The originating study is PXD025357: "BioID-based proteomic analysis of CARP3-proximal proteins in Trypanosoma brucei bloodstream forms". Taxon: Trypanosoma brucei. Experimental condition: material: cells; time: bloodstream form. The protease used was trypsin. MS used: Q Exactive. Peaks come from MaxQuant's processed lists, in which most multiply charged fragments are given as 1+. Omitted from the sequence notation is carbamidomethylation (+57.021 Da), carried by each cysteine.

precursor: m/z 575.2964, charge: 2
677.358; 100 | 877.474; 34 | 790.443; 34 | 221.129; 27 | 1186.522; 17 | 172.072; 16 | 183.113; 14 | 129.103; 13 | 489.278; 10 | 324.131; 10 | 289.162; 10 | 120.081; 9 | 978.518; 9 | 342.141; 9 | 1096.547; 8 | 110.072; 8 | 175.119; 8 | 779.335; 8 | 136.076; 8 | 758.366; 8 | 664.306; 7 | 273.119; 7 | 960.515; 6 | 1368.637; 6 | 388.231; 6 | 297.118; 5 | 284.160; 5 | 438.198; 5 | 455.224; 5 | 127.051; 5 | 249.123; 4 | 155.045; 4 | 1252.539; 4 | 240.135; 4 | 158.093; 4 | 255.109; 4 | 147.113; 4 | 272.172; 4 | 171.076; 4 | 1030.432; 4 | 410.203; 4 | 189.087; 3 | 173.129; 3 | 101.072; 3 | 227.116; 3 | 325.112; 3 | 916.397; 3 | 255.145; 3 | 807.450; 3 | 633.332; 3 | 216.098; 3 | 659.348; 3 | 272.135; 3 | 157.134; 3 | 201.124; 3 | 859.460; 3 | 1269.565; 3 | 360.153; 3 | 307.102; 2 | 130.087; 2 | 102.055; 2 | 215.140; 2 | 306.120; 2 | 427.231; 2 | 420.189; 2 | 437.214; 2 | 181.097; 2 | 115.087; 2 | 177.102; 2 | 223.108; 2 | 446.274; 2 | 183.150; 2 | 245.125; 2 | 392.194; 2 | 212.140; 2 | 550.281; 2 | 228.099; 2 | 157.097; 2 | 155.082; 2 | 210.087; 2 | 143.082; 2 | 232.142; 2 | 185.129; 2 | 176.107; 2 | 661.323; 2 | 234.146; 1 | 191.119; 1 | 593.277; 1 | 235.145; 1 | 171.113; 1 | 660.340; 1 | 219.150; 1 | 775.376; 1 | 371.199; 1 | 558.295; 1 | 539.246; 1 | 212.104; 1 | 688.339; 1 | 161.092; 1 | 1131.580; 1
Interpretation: GNTSITSTVGGR - 0.99
PTMs: none
Formula: C45H80N16O19
Cleavages seen: 9 of 11
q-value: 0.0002
Protein's organism: Trypanosoma brucei
Neutral mass: 1148.578 Da
Residues the ladder does not order: G1-N2, T6-S7
Peak identities: 175.119 y1, 232.142 y2, 289.162 y3, 388.231 y4, 489.278 y5, 677.358 y7, 790.443 y8, 877.474 y9, 978.518 y10, 172.072 b2, 273.119 b3, 360.153 b4, 158.093 y1-NH3, 272.135 y3-NH3, 558.295 y6-H2O, 659.348 y7-H2O, 859.460 y9-H2O, 960.515 y10-H2O, 155.045 b2-NH3, 255.109 b3-H2O, 342.141 b4-H2O, 455.224 b5-H2O, 245.125 a3, 129.103 internal VG-CO, 157.097 internal VG, 161.092 internal TS-CO, 171.076 internal TS-H2O, 173.129 internal SI-CO, 183.113 internal SI-H2O, 189.087 internal TS, 201.124 internal SI, 215.140 internal IT, 216.098 internal NT